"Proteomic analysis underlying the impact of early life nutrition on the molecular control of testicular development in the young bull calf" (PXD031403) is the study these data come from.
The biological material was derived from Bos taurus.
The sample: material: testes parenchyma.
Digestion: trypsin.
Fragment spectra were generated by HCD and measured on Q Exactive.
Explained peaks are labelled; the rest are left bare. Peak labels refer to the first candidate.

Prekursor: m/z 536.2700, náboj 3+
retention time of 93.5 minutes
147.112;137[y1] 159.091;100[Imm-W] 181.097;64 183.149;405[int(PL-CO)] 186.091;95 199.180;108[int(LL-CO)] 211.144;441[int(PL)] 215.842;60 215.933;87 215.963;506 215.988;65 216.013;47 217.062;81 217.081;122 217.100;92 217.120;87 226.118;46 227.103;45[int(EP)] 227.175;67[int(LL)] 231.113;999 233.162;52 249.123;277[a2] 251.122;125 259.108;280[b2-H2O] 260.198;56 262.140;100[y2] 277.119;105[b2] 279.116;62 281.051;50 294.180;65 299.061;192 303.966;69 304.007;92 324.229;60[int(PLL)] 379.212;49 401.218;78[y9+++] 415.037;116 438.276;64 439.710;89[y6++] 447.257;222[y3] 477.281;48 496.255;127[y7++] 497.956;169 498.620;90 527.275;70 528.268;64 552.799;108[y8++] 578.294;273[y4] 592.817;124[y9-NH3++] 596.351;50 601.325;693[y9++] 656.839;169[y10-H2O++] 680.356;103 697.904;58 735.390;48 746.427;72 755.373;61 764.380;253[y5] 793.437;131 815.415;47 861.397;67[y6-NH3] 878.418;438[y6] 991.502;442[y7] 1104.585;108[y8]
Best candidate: EFEPLLNWMK[Carbamidomethyl]DK
Confidence: 0.90
PTMs: carbamidomethylation on K10
Chemical formula: C74H111N17O21S
Calculated monoisotopic mass: 1605.7861 Da
Precursor mass error: +1.3 ppm
Matched intensity: 55%
Backbone bonds with an ion: 10 of 11
Stretches of unproven order: E1-F2